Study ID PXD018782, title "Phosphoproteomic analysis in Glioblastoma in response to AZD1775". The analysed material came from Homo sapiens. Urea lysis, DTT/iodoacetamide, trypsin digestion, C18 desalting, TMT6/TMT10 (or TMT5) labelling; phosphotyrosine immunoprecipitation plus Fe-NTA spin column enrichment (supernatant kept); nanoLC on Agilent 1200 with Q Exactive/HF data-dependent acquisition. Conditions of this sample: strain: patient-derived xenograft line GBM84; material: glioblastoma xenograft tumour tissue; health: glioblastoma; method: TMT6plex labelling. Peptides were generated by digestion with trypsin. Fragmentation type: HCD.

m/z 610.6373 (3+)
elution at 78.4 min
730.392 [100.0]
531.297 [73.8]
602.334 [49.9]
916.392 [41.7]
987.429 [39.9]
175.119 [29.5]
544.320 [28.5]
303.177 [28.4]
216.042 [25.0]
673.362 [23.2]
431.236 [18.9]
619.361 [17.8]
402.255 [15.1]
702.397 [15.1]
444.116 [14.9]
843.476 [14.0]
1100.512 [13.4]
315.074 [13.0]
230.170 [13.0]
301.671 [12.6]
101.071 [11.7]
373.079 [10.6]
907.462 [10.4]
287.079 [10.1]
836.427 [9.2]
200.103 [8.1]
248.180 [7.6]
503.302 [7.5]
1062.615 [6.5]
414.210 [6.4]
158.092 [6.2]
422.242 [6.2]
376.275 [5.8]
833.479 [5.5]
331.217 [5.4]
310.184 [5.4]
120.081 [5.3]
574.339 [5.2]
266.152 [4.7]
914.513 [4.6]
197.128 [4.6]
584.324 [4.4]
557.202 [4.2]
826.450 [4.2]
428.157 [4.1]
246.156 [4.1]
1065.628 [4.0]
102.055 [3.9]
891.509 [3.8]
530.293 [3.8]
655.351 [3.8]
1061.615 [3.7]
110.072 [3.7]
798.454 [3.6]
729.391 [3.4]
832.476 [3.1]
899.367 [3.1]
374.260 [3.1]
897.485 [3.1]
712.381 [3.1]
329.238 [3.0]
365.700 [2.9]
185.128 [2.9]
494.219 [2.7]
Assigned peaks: y1 +R (175.119); y2 +A (246.156); y3 +G (303.177); y4 +Q (431.236); y5 +L (544.320); y6 +E (673.362); y7 +Y(+79.97) (916.392); y8 +A (987.429); y8 2+ (494.219); y9 +L (1100.512); b1 +(+229.16)-T (331.217); b2 +A (402.255); b3 +E (531.297); b4 +A (602.334); b5 +Q (730.392); b6 +L (843.476); b7 +A (914.513); y1-NH3 (158.092); y4-NH3 (414.210); y6-H2O (655.351); y7-NH3 (899.367); b4-H2O (584.324); b5-H2O (712.381); b6-NH3 (826.450); b7-NH3 (897.485); a2 (374.260); a3 (503.302); a4 (574.339); a5 (702.397); int. LA (185.128); int. AQ (200.103); int. AY(+79.97)-CO (287.079); int. AY(+79.97) (315.074); int. Y(+79.97)E (373.079); int. LAY(+79.97) (428.157); int. AY(+79.97)E (444.116); int. LAY(+79.97)E (557.202); imm. Q (101.071); imm. E (102.055); imm. Y(ph) (216.042); tag ion (230.170)
Leading candidate: (+229.16)-TAEAQLAY(+79.97)ELQGAR, probability 99%
Chemical formula: C73[13C]4H126N20[15N]O28P
Calculated mass: 1828.8923 Da
Error: -1.2 ppm
Backbone bonds with an ion: 13 of 13
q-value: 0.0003
Order taken from the database: none